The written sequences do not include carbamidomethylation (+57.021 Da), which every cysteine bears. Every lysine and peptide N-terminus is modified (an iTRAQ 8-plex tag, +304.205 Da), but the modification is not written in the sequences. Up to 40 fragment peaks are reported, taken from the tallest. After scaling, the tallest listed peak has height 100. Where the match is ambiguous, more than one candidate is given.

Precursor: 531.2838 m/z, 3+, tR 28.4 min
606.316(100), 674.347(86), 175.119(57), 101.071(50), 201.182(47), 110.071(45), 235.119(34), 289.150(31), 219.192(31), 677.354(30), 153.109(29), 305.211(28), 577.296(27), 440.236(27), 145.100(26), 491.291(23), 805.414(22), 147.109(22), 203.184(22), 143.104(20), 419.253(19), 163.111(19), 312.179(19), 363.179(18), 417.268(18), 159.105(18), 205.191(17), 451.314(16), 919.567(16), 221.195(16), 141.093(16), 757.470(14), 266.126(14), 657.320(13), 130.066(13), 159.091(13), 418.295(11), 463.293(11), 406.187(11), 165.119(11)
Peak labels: 175.12 is y1, 312.18 is y2, 440.24 is y3, 577.30 is y4, 289.15 is y4^2+, 674.35 is y5, 491.29 is b1, 606.32 is b2, 677.35 is b3, 805.41 is b4, 657.32 is y5-17, 463.29 is a1, 235.12 is int(PH), 266.13 is int(HQ), 363.18 is int(PHQ), 101.07 is imm Q, 110.07 is imm H, 159.09 is imm W, 305.21 is tag ion
Best match: WDAQLPHQHR
How sure: confident, 99%
Modified residues: only the fixed ones
Formula: C64[13C]7H106N23[15N]O18
Explained intensity: 61%
Bond coverage: 9 of 9

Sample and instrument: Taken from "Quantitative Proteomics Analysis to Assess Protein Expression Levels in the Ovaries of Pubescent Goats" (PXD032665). The origin of the sample is Capra hircus. The sample: strain: Anhui white goat; material: ovary; itraq mix: prepubertal and pubertal ovaries. Enzyme used for proteolysis: trypsin. The instrument in this experiment was Q Exactive HF.